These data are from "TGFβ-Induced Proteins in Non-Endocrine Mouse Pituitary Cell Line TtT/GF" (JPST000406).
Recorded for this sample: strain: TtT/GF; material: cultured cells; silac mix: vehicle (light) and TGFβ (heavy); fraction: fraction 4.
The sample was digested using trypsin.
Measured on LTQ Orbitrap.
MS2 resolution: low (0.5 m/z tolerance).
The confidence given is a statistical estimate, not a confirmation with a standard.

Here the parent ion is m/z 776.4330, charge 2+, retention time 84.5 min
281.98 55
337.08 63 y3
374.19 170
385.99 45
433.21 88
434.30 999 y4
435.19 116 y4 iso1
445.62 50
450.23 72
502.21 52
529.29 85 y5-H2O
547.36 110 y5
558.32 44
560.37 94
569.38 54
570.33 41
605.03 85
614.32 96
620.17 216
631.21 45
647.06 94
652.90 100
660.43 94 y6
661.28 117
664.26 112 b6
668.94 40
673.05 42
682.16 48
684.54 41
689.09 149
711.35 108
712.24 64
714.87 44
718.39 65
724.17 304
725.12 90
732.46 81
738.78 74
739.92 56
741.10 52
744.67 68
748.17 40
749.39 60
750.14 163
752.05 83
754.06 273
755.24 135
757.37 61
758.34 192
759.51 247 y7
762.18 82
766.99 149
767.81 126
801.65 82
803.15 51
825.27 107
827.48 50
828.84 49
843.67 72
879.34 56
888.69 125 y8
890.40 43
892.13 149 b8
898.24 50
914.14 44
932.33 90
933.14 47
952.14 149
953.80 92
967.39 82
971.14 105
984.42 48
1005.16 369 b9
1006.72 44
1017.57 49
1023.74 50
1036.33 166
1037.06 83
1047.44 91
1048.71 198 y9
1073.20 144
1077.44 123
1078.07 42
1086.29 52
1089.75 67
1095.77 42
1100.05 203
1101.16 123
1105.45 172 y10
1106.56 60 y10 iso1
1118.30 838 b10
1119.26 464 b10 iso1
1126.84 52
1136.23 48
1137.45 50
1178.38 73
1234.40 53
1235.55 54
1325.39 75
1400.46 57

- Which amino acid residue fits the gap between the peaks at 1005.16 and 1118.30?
  The peaks are 113.14 apart, matching leucine or isoleucine (L/I) with residue mass 113.08.

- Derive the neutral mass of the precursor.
  M = (m/z − 1.00728) × 2 = 1550.851 Da.

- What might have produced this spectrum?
  FGLEGC[+57.0215]EVLIPALK[+6.0201] (confident, 99%)

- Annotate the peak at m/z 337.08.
  m/z 337.08 represents y3, namely the last 3 residues (ALK), charge 1+.

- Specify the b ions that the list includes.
  b6, b8, b9 and b10.

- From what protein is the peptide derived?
  2-oxoglutarate dehydrogenase complex component E1 (Ogdh, Q60597), residues 278 to 291.